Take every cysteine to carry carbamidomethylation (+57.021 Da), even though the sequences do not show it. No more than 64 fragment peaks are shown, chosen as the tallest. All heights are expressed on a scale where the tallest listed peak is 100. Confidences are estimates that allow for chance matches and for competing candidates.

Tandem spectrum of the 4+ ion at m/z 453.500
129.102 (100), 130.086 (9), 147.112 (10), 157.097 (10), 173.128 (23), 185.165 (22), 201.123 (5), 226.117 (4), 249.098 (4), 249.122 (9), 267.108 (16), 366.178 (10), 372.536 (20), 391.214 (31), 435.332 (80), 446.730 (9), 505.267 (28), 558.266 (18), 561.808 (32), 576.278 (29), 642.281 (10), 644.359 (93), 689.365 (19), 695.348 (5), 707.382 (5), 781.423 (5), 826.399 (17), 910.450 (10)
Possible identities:
  KGMATSLLVEHPLTGEK | 0.90
Modifications: none | Formula: C79H135N21O25S | Theoretical neutral mass: 1809.9659 Da | Cleavages seen: 7 of 16 | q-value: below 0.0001 | Protein: Leucine--tRNA ligase (leuS, Q88DN1) | Protein positions: 305-321 | Measured neutral mass: 1809.971 Da | Residues the ladder does not order: K1-S6, P12-E16
Matched peaks:
  129.102 y1-H2O
  130.086 y1-NH3
  147.112 y1
  173.128 int. SL-CO
  201.123 int. SL
  249.098 int. EH-H2O
  267.108 int. EH
  366.178 int. VEH
  391.214 y7++
  446.730 y8-H2O++
  505.267 y9++
  558.266 b6-H2O
  561.808 y10++
  576.278 b6
  644.359 y6
  689.365 b7
  781.423 y7
  910.450 y8

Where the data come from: Species of origin: Pseudomonas putida KT2440. Conditions of this sample: strain: PaW85 (KT2440 isogenic); material: whole cells; genotype: rluA deletion; medium: M9 glucose + casamino acids; time: mid-log phase. The proteins underwent trypsin digestion. Instrument for these spectra: LTQ Orbitrap XL.